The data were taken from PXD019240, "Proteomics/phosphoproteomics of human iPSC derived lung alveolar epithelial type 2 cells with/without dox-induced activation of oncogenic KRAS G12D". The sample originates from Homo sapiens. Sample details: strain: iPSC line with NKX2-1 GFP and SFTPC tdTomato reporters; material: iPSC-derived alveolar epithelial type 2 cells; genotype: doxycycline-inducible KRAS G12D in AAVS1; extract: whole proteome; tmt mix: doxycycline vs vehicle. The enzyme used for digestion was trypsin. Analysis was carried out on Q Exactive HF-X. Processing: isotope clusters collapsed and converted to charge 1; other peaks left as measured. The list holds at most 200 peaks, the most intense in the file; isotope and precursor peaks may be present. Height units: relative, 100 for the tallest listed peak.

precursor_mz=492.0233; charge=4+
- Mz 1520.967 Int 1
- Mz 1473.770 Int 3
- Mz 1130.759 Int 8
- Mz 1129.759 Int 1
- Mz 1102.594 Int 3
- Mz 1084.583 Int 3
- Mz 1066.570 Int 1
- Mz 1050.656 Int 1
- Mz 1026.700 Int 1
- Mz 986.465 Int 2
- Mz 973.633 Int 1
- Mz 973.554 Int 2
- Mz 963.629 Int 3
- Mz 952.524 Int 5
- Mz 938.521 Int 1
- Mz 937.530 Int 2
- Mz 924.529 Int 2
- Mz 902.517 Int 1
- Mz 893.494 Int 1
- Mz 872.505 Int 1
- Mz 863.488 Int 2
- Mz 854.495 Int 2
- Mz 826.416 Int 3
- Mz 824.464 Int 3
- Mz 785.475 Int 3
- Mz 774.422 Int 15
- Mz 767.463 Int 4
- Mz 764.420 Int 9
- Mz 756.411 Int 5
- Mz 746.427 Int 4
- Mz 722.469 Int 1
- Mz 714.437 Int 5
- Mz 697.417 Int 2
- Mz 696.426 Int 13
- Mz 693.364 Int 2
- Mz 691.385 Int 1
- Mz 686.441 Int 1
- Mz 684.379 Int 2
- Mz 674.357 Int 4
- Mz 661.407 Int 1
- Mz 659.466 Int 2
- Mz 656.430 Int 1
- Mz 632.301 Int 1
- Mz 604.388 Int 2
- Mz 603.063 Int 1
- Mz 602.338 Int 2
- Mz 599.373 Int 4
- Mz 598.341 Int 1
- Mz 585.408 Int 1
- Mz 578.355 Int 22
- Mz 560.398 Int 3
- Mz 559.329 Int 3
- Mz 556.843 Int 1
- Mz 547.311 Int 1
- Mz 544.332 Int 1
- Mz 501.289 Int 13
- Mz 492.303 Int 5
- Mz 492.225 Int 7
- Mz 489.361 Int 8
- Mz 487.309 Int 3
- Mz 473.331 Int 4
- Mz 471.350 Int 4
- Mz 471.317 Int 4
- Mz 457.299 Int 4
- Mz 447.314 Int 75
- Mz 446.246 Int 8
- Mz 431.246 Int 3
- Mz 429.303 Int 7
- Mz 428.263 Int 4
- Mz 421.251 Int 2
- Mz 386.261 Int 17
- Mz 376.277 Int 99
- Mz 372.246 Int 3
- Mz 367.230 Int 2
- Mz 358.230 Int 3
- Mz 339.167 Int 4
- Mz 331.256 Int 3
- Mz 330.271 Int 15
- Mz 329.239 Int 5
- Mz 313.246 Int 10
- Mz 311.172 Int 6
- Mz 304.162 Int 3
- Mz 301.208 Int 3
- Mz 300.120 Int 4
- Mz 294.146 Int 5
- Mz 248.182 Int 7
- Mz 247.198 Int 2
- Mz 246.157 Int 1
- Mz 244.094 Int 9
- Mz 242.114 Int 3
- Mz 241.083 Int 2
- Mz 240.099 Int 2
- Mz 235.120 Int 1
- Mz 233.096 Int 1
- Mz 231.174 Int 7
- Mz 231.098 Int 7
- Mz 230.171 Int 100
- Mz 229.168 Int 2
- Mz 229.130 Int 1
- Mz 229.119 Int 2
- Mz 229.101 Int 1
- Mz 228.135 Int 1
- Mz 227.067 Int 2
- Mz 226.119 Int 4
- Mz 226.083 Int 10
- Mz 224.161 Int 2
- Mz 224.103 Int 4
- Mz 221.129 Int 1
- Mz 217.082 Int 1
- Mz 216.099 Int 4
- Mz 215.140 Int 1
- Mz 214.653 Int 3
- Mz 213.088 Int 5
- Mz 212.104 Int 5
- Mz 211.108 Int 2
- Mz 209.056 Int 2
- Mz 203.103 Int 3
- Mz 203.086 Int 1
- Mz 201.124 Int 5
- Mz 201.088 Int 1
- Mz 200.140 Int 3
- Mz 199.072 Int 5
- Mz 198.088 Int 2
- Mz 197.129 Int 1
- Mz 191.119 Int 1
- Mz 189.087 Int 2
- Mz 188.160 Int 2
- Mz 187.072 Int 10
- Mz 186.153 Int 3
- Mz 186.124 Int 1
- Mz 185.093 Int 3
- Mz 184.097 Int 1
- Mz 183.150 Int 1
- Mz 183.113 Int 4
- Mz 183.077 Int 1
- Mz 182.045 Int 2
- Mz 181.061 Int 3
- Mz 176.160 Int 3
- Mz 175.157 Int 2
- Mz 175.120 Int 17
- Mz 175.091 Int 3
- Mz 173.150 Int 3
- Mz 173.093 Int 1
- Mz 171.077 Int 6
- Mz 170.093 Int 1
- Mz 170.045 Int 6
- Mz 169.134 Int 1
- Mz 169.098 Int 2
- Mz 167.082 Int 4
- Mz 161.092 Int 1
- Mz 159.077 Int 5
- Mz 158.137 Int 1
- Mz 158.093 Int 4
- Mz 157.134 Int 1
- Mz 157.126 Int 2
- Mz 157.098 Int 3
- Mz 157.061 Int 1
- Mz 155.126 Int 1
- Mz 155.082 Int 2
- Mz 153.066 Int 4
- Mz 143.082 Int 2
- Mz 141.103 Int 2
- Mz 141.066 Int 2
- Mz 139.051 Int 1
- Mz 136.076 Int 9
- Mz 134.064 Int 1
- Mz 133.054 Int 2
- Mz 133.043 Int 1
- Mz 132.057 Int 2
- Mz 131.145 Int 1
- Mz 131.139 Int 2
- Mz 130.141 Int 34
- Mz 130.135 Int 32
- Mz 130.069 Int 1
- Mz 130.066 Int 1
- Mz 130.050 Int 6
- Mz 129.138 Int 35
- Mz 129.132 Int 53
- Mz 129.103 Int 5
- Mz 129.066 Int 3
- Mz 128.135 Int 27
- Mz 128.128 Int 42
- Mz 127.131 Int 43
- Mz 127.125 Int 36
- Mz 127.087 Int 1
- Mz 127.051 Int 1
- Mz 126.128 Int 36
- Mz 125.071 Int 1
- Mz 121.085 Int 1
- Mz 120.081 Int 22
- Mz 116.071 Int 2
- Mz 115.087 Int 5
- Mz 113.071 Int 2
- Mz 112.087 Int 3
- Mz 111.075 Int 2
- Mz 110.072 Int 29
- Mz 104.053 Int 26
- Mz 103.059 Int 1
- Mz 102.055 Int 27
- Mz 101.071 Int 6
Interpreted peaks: 102.055 a1+, 103.059 a1+ 13C, 104.053 immonium M, 126.128 reporter, 127.125 reporter, 127.131 reporter, 128.128 reporter, 128.135 reporter, 129.132 reporter, 129.138 reporter, 130.135 reporter, 130.141 reporter, 131.139 reporter, 131.145 reporter, 216.099 a2+, 224.161 y2++, 226.083 b2-H2O+, 227.067 b2-NH3+, 230.171 tag ion, 231.174 tag ion 13C, 244.094 b2+, 339.167 b3-H2O+, 376.277 y1+, 429.303 y2-H2O+, 447.314 y2+, 578.355 y3+, 656.430 internal-NIK[TMT6plex]A, 686.441 a4+, 696.426 b4-H2O+, 697.417 b4-NH3+, 714.437 b4+, 764.420 y5+, 767.463 b5-H2O+, 785.475 b5+, 854.495 b6-H2O+, 863.488 y6+, 872.505 b6+, 973.554 b7+, 1084.583 b8-H2O+, 1102.594 b8+
Rank 1: ENIK[TMT6plex]ASTEVGEMAK[TMT6plex] (confidence 99%)
Mods: a TMT 6/10/11-plex tag on K4 and a TMT 6/10/11-plex tag on K14
Calculated monoisotopic mass: 1964.0654 Da
Precursor mass error: -0.7 ppm
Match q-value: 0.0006
Protein match: Adenylate kinase 4, mitochondrial (AK4, P27144)
Location: 42-55
Protein's organism: Homo sapiens
Neutral mass: 1964.064 Da
Stretches of unproven order: E1-N2, I3-K4, G10-E11